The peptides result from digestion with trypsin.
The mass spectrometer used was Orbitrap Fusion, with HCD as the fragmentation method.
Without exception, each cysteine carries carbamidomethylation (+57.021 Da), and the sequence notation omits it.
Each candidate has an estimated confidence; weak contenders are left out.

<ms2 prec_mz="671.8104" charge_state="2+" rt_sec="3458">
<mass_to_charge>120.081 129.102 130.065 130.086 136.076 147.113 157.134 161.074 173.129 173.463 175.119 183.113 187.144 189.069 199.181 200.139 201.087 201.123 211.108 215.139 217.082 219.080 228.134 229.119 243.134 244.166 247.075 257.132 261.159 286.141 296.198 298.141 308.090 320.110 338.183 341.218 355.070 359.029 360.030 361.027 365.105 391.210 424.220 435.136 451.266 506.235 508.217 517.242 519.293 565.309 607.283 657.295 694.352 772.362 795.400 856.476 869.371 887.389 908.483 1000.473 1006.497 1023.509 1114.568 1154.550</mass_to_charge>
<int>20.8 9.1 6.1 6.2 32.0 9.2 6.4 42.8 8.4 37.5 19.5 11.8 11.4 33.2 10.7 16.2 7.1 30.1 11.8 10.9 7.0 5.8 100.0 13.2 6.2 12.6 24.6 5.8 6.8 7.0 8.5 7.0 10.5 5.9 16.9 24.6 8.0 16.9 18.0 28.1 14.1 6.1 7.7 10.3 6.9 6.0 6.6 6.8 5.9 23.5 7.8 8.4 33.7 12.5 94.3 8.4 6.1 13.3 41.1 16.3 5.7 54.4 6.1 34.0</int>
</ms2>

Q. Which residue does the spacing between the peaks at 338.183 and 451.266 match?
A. That is a gap of 113.083, so it matches leucine or isoleucine (L/I) (residue mass 113.084).

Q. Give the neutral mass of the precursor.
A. Computed: 1341.606 Da. Method: (m/z − 1.00728) × 2.

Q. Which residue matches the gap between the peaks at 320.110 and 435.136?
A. Here the gap is 115.026, a match for aspartate (D) with its residue mass of 115.027.

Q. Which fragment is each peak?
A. NL internal = 228.134, y6+ = 795.400, y8+ = 1023.509, a2+ = 161.074, y7+ = 908.483, y9+ = 1154.550, y5+ = 694.352, b2+ = 189.069, imm(Y) = 136.076, DL-CO internal = 201.123, MD internal = 247.075, y4+ = 565.309, y1+ = 175.119, y2+ = 338.183, NL-CO internal = 200.139, DL internal = 229.119, LT-CO internal = 187.144, LT internal = 215.139, b4+ = 435.136, y3+ = 451.266, b3+ = 320.110, MD-CO internal = 219.080

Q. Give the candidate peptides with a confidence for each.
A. GMMDLTENLYR (99%)

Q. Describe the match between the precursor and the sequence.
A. Theoretical m/z = 671.8101, thus error = +0.4 ppm.

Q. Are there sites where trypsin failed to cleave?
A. No, none.

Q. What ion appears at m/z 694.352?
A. Peak at m/z 694.352, assigned y5+: the last 5 residues (ENLYR), charge 1+.